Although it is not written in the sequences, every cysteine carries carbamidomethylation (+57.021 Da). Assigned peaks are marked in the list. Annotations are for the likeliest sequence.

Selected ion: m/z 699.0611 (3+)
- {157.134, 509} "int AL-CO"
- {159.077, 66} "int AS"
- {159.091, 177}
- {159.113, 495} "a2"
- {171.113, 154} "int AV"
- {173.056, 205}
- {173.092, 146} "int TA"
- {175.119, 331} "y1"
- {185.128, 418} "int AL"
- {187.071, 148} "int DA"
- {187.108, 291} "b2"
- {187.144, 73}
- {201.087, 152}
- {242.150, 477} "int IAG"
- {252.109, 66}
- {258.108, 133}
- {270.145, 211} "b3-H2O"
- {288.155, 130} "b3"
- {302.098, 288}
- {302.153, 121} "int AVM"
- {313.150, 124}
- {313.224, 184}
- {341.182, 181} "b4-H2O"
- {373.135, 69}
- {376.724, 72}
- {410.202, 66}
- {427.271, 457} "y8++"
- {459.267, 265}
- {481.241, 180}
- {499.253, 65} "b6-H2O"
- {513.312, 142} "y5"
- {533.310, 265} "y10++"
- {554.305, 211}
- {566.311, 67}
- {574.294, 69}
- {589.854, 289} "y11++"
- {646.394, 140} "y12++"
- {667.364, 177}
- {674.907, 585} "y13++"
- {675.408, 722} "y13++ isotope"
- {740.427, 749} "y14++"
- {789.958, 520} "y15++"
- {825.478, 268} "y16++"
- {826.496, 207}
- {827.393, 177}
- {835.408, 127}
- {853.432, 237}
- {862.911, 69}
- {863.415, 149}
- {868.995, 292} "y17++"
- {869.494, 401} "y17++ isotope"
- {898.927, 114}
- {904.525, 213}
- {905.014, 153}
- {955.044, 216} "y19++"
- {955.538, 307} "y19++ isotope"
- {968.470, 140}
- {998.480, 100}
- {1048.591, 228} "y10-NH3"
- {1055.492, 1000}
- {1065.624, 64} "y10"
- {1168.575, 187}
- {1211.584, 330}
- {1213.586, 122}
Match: SVTASAVMGLLPDALRPIAGR
Estimated probability: 0.99
Elemental formula: C91H159N27O27S | Precursor error: -0.2 ppm | Intensity explained: 61% | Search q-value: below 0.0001 | Protein match: Oligopeptide ABC transporter, ATP-binding protein (SPO1213, Q5LU45) | Protein positions: 60-80 | Order not shown by the fragments: S1-V2, P12-D13, A14-R16, P17-G20
Apparently also in the isolation window: DGEAASFGGHIGYNFDLGNR (3+), giving 173.056: b2; 302.098: b3; 373.135: b4; 459.267: y4; 574.294: y5; 835.408: y7; 1055.492: y9; 1168.575: y10

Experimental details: Species listed for the study: Alteromonas macleodii and Ruegeria pomeroyi DSS-3. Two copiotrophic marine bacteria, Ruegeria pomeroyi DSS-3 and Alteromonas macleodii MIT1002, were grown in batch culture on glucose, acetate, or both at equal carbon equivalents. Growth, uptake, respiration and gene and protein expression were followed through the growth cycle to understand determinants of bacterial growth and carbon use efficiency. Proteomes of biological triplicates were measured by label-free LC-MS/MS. The sample: strain: DSS-3; material: cells; medium: acetate. Enzymatic digestion was performed using trypsin. Instrument = Orbitrap Fusion.